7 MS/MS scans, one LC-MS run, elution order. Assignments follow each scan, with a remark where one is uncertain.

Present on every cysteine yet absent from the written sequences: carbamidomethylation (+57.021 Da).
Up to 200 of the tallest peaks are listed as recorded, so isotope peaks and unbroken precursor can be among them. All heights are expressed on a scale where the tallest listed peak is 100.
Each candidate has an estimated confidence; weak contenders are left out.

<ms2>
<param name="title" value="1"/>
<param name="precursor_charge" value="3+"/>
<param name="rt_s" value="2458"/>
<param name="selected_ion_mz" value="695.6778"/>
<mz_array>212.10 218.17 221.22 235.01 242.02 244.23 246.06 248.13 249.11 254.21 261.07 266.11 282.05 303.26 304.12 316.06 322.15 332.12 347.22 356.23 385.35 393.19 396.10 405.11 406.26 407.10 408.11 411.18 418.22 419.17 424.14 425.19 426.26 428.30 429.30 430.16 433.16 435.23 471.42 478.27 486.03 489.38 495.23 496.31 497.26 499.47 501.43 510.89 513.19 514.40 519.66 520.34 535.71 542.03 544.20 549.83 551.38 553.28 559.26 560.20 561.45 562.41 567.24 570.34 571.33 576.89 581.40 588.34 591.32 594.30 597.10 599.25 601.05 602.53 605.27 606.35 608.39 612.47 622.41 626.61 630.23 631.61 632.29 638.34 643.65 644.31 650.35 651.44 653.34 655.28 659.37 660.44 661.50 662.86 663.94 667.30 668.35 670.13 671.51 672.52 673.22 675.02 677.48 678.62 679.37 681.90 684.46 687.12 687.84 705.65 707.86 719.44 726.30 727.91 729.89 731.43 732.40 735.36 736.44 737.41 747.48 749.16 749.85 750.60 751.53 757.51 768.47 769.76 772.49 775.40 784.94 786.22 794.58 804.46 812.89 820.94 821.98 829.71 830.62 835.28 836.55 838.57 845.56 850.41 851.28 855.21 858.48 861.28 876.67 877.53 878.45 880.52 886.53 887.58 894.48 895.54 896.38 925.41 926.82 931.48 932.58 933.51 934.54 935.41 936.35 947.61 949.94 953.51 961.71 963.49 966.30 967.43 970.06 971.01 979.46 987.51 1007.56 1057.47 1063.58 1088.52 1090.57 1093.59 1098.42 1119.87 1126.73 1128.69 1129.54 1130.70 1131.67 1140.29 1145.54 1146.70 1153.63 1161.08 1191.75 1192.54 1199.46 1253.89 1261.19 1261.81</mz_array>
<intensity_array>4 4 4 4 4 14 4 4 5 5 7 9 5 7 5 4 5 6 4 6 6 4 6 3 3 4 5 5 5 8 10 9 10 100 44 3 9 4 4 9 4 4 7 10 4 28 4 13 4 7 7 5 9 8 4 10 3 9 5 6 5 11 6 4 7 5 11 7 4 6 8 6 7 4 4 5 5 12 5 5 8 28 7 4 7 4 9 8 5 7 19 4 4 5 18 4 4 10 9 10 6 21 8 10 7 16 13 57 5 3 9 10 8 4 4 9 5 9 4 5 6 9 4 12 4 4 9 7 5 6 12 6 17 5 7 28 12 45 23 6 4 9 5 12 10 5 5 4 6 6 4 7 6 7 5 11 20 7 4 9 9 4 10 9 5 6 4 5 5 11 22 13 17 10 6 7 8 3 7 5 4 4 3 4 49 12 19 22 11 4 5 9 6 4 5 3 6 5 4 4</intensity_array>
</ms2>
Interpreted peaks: 218.17: y2; 428.30: y4; 478.27: b4; 499.47: y5 or b9++; 549.83: b10++; 612.47: y6; 750.60: b7; 751.53: b7 13C; 772.49: y7; 829.71: b15++; 886.53: y8; 934.54: b17++; 970.06: b18++; 987.51: y9
Top candidate: HNIISNASCTTNCLAPLAK
Match probability: 0.99
Alternative assignments: nothing close
PTMs: only the fixed ones
Theoretical neutral mass: 2084.0143 Da
Cleavages seen: 9 of 18
Neutral mass: 2084.012 Da

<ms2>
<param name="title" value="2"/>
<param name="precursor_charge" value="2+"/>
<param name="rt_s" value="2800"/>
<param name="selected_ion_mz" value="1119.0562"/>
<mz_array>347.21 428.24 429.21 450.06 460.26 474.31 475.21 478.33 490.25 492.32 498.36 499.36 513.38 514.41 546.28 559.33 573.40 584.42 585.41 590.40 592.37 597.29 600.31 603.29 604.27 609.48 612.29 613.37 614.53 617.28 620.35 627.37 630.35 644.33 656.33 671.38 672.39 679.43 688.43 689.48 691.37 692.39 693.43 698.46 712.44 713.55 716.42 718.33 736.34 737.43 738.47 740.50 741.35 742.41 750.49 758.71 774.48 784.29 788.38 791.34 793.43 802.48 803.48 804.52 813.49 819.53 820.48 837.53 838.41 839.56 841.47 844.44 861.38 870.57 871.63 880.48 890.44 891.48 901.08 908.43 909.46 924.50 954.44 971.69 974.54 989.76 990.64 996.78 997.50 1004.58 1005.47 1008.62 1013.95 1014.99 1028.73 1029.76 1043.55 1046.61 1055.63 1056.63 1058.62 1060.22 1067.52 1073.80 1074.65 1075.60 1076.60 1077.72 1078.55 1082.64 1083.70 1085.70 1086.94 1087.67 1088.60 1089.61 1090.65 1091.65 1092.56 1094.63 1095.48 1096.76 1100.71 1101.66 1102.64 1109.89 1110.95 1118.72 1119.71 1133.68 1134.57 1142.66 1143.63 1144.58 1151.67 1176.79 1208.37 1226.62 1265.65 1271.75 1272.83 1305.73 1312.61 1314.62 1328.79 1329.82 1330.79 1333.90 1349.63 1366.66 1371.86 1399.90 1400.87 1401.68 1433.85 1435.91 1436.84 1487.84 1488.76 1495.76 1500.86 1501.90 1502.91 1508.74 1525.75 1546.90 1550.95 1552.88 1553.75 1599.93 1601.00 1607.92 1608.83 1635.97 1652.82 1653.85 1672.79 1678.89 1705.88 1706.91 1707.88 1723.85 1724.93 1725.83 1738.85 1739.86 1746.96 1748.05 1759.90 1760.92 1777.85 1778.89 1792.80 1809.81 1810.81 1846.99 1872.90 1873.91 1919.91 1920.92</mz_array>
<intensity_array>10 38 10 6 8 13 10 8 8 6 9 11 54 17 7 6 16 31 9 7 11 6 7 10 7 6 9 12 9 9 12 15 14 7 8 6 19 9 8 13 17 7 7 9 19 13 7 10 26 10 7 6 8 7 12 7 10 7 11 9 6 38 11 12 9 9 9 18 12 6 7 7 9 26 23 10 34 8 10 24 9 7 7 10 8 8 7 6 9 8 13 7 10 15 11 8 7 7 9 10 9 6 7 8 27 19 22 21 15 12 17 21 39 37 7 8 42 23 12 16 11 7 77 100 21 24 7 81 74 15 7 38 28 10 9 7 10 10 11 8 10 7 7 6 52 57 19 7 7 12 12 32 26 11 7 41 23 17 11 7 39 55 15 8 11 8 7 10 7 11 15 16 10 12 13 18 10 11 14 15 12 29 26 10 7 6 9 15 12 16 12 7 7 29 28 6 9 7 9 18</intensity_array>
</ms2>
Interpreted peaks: 490.25: b5; 513.38: y5; 514.41: y5 13C; 584.42: y6; 585.41: y6 13C; 609.48: a6; 712.44: y8; 718.33: b7-H2O; 736.34: b7; 737.43: b7 13C; 813.49: y9; 819.53: b8-H2O; 837.53: b8; 838.41: b8 13C; 870.57: y10; 880.48: a9; 890.44: b9-H2O; 891.48: b9-H2O 13C; 908.43: b9; 909.46: b9 13C; 971.69: y11; 1028.73: y12; 1029.76: y12 13C; 1076.60: b11-H2O; 1085.70: y13; 1094.63: b11; 1095.48: b11 13C; 1109.89: parent-H2O++; 1142.66: y14; 1143.63: y14 13C; 1151.67: b12; 1265.65: b14; 1271.75: y15; 1328.79: y16; 1366.66: b15; 1399.90: y17; 1400.87: y17 13C; 1500.86: y18; 1599.93: y19; 1652.82: b19; 1705.88: b20-H2O; 1706.91: b20-H2O 13C; 1723.85: b20; 1724.93: b20 13C; 1746.96: y20; 1919.91: b22
Top candidate: GADM[+15.9949]VFVTAGEGGGTGTGAAPVVAK selected as M+1
Match probability: 0.90
Alternative assignments: nothing close
PTMs: oxidation on M4
Theoretical neutral mass: 2235.0841 Da
Cleavages seen: 16 of 24
Neutral mass: 2236.098 Da (M+1 peak)

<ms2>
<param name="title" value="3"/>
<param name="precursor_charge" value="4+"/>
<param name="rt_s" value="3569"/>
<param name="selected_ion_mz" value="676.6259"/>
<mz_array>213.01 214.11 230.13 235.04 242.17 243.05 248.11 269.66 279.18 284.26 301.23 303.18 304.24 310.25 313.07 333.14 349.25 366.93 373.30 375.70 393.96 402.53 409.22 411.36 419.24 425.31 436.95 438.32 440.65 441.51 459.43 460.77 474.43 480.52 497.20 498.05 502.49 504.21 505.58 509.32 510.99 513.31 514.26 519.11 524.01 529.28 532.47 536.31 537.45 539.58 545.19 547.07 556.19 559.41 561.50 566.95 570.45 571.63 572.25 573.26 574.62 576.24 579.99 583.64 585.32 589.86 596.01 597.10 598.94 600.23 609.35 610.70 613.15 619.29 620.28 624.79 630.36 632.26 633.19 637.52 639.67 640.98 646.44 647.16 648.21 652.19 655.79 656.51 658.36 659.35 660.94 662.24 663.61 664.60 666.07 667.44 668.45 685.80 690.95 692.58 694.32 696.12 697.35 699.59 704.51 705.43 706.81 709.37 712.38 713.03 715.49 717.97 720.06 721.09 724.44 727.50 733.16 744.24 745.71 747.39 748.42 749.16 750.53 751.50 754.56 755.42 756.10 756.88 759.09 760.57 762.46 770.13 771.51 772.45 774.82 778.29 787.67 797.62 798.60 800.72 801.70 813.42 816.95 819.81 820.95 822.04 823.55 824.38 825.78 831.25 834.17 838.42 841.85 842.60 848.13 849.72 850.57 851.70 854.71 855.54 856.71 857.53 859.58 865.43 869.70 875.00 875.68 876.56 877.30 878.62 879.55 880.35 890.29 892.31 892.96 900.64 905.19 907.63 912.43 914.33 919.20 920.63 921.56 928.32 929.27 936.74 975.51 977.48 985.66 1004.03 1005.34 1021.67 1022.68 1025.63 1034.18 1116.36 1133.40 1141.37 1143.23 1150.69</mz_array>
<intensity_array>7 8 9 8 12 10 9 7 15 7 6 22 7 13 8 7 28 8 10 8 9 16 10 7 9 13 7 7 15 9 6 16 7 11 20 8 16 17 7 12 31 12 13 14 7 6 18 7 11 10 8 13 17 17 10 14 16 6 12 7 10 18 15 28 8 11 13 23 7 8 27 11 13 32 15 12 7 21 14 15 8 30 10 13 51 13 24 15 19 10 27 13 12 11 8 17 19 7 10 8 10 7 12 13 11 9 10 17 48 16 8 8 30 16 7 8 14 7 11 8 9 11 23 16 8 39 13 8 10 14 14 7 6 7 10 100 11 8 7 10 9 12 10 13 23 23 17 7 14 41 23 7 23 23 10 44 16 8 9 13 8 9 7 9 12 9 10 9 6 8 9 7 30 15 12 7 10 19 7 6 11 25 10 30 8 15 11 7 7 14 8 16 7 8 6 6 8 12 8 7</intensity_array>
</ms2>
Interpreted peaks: 242.17: b2; 373.30: y3; 529.28: y4; 619.29: y16+++; 637.52: b6; 697.35: y6; 704.51: y12++; 750.53: b7; 755.42: y20+++; 778.29: y13++; 849.72: b8; 850.57: b8 13C; 920.63: b9; 921.56: b9 13C; 928.32: y16++; 1021.67: b10; 1022.68: b10 13C; 1034.18: y18++
Top candidate: LQAKPVIVATQM[+15.9949]LESMIHAPRPTR
Match probability: 0.55
Alternative assignments: LQAKPVIVATQMLESM[+15.9949]IHAPRPTR (0.45)
Same sequence; the site is what is uncertain.
Neutral mass: 2702.474 Da

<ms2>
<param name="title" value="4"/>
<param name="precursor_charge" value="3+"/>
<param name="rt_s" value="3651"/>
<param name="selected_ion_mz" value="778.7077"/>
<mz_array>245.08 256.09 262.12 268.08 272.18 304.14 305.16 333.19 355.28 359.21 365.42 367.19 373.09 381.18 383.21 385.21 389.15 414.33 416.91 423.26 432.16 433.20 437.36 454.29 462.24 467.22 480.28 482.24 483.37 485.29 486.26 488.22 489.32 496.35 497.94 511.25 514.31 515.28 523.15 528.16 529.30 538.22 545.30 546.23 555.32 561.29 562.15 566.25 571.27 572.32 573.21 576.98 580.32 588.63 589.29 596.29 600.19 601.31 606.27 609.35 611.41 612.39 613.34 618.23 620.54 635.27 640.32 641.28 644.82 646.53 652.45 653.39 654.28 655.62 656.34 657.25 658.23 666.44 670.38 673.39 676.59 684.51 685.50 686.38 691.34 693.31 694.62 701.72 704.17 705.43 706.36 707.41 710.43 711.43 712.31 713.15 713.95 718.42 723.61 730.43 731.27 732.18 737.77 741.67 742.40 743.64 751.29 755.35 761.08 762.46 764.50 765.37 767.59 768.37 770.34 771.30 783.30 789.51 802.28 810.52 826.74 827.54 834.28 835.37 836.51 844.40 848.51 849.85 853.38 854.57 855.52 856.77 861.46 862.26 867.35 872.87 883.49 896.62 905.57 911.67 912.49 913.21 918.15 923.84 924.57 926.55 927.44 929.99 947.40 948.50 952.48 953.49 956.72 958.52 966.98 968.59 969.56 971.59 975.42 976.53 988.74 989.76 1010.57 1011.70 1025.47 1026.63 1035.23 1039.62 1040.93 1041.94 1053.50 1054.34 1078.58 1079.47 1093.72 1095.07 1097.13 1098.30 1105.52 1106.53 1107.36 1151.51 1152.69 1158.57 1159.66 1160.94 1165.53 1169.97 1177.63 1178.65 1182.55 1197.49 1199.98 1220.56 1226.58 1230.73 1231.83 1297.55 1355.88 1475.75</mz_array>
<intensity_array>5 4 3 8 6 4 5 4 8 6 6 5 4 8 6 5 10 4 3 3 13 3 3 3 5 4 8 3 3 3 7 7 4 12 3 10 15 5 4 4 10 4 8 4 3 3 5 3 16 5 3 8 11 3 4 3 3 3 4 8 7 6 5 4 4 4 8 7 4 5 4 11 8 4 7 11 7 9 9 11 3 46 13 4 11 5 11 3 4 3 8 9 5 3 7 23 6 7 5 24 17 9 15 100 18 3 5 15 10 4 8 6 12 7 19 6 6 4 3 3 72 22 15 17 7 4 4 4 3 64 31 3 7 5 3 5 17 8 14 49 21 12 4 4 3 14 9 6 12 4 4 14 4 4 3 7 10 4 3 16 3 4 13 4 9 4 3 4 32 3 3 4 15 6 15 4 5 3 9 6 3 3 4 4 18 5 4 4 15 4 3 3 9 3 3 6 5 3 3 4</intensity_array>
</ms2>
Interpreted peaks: 304.14: y2; 432.16: y3; 433.20: y3 13C; 486.26: b5; 514.31: b10-H2O++; 545.30: y4; 546.23: y4 13C; 673.39: y5; 706.36: b7; 730.43: y6; 737.77: b14++; 834.28: b8; 861.46: y7; 1105.52: y9; 1106.53: y9 13C
Top candidate: MPSAVGYQPNLADEMGQLQER
Match probability: 0.90
Alternative assignments: nothing close
PTMs: none
Theoretical neutral mass: 2333.0780 Da
Cleavages seen: 10 of 20
Neutral mass: 2333.101 Da

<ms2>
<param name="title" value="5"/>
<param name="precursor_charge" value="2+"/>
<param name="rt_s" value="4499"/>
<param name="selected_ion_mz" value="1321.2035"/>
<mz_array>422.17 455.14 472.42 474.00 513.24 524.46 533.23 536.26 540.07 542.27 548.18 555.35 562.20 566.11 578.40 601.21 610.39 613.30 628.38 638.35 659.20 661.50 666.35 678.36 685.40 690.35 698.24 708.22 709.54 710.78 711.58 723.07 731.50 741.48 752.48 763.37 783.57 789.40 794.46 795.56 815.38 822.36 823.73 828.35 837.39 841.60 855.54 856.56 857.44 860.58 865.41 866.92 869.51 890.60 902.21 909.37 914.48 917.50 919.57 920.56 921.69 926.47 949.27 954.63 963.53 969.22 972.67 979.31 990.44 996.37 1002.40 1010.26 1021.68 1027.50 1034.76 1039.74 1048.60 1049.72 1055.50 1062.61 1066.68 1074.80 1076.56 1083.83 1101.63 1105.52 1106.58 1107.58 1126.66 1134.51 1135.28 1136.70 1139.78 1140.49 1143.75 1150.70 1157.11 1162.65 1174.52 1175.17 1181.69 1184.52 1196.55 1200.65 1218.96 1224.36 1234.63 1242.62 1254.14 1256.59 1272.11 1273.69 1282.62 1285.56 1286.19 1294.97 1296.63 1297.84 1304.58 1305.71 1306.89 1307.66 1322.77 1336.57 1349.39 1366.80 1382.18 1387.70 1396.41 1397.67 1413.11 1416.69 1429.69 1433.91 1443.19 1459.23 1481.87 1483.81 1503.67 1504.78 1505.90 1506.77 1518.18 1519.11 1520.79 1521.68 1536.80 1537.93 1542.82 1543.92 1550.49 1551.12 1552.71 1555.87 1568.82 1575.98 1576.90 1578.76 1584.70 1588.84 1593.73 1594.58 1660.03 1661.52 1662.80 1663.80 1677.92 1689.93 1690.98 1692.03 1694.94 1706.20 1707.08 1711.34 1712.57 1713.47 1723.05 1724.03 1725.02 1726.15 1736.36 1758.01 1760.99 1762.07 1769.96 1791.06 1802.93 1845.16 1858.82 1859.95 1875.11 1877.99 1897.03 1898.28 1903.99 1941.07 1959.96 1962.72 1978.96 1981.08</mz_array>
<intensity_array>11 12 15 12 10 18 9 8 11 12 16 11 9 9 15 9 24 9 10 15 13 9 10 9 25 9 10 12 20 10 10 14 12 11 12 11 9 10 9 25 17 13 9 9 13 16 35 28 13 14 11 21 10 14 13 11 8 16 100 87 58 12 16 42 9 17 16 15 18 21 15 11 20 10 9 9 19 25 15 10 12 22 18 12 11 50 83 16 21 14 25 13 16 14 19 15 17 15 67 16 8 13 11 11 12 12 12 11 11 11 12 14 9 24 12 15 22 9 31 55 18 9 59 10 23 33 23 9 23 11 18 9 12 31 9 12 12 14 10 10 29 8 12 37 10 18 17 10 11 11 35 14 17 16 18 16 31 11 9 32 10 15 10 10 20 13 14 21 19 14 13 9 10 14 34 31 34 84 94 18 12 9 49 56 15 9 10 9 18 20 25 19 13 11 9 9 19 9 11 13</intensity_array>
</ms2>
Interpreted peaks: 666.35: b7-H2O; 783.57: b8; 919.57: y8; 1048.60: y9; 1066.68: b11; 1105.52: y10; 1200.65: y11-H2O; 1305.71: y12; 1306.89: y12 13C; 1433.91: y13; 1504.78: y14; 1575.98: b17-H2O or y15; 1576.90: b17-NH3; 1723.05: b18
Top candidate: LVDVGEAVGIIAAQSIGEPGTQLTM[+15.9949]R
Match probability: 0.90
Alternative assignments: nothing close
PTMs: oxidation on M25
Theoretical neutral mass: 2640.3793 Da
Cleavages seen: 8 of 25
Neutral mass: 2640.392 Da

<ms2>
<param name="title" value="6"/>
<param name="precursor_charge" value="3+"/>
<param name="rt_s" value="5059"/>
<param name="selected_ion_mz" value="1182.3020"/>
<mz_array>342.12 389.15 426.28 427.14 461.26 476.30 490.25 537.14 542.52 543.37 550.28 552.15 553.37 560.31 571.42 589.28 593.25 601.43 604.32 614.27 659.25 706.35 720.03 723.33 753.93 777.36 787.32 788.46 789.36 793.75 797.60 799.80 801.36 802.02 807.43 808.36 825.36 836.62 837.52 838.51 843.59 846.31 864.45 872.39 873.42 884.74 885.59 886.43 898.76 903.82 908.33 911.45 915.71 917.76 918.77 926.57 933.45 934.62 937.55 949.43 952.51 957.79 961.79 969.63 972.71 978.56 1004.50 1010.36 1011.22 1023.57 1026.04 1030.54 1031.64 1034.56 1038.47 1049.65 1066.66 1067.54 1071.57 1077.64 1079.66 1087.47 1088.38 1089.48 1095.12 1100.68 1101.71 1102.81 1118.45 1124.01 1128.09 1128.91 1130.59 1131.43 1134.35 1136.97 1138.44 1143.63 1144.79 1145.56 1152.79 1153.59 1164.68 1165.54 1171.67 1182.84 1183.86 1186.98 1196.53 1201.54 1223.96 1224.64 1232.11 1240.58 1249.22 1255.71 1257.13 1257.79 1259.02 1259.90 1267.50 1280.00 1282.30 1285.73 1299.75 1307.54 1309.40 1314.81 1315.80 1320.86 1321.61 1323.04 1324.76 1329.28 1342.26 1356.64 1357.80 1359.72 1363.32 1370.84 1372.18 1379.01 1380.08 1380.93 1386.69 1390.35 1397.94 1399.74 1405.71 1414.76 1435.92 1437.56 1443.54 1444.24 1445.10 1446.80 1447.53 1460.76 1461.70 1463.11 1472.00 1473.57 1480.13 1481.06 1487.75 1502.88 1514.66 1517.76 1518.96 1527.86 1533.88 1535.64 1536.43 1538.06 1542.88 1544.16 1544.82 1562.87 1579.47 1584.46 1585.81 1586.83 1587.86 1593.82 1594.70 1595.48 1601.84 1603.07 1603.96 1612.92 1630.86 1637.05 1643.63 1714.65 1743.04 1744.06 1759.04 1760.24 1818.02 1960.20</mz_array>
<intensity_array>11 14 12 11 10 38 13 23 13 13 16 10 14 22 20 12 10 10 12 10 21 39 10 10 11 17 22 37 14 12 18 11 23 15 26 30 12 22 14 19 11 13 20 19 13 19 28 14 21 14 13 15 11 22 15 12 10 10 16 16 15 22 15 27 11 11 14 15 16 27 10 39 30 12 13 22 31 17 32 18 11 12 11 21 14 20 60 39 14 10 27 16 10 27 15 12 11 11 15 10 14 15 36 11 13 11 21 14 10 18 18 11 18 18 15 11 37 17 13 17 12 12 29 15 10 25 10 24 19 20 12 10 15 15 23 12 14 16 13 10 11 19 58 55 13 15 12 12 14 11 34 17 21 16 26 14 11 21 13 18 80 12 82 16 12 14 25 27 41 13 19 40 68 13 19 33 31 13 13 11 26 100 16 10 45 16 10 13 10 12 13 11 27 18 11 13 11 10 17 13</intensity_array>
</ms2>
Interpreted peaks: 476.30: y4; 490.25: b5; 589.28: y5; 706.35: b7; 777.36: b8; 788.46: y7; 789.36: y7 13C; 864.45: b9; 933.45: b10-H2O; 1030.54: y9 or b21++; 1071.57: y21++; 1095.12: b22++; 1101.71: y10; 1102.81: y10 13C; 1144.79: b23++; 1257.79: y12; 1314.81: b27++; 1386.69: b14-H2O; 1414.76: b29++; 1517.76: b15; 1535.64: b31++; 1630.86: b16
Top candidate: GGYVLSEASSDPQLILIATGSEVGVALEAQLSLEK
Match probability: 0.90
Alternative assignments: nothing close
PTMs: none
Theoretical neutral mass: 3543.8560 Da
Cleavages seen: 15 of 34
Neutral mass: 3543.884 Da

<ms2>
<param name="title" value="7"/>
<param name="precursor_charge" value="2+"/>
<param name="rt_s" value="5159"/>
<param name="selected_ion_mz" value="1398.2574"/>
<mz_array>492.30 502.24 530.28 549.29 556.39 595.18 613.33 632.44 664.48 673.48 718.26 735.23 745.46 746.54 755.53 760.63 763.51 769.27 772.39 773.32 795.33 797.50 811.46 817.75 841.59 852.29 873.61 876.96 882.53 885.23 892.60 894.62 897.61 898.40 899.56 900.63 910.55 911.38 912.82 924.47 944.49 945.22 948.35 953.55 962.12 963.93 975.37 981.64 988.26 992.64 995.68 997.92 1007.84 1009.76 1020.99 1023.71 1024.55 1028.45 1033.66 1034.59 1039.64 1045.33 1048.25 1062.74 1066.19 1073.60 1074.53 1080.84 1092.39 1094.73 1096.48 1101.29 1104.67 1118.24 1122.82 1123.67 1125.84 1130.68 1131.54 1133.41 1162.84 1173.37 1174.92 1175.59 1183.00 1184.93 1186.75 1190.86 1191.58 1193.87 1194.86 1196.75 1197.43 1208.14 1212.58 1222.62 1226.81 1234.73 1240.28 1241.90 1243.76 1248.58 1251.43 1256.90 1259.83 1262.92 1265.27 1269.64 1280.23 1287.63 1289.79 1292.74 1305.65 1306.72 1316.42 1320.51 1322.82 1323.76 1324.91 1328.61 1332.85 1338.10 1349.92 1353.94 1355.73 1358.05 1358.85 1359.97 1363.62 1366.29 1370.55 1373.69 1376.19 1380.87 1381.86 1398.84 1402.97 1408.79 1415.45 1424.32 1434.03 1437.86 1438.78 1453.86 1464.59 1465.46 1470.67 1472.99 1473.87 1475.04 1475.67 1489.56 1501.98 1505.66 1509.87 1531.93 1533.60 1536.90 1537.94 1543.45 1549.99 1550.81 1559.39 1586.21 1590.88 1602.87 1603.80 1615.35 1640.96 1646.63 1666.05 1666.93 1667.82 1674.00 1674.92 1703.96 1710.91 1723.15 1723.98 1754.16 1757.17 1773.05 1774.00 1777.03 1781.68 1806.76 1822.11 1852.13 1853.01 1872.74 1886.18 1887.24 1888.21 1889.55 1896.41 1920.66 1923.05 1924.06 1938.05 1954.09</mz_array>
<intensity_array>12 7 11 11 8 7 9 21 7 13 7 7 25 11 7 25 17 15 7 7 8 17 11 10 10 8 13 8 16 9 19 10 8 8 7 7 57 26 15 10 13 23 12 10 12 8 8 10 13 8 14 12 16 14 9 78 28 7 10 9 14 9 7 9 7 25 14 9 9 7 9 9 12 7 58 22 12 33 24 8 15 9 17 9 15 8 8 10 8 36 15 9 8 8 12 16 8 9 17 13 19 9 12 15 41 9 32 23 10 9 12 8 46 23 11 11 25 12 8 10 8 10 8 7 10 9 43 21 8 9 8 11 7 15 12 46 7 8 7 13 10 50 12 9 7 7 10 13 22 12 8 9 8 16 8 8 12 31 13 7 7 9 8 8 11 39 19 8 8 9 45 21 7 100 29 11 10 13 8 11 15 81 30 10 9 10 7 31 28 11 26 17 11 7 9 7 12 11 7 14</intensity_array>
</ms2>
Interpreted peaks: 632.44: b7-H2O; 673.48: y6; 745.46: b8-H2O; 746.54: b8-H2O 13C; 760.63: y7; 763.51: b8; 873.61: y8; 892.60: b9-H2O; 910.55: b9; 911.38: b9 13C; 995.68: a10; 1023.71: b10; 1024.55: b10 13C; 1094.73: a11; 1122.82: b11; 1123.67: b11 13C; 1130.68: y11; 1131.54: y11 13C; 1193.87: b12; 1194.86: b12 13C; 1256.90: y24++; 1259.83: y12; 1322.82: b13; 1323.76: b13 13C; 1358.85: y13; 1359.97: y13 13C; 1437.86: b14; 1438.78: b14 13C; 1473.87: y14; 1475.04: y14 13C; 1536.90: b15; 1537.94: b15 13C; 1602.87: y15; 1603.80: y15 13C; 1666.05: b16; 1666.93: b16 13C; 1674.00: y16; 1674.92: y16 13C; 1773.05: y17; 1774.00: y17 13C; 1852.13: b18; 1853.01: b18 13C; 1886.18: y18; 1887.24: y18 13C; 1923.05: b19; 1924.06: b19 13C
Top candidate: VIAAHGTLFIVAEDVEGEALSTLVVNK
Match probability: 0.90
Alternative assignments: nothing close
PTMs: none
Theoretical neutral mass: 2794.5117 Da
Cleavages seen: 14 of 26
Neutral mass: 2794.500 Da

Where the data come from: The origin of the sample is Cutibacterium granulosum DSM 20700. The digest was prepared with trypsin. The instrument in this experiment was Orbitrap Fusion Lumos; ions were fragmented by CID. Fragment masses are of low resolution, good to about 0.5 m/z.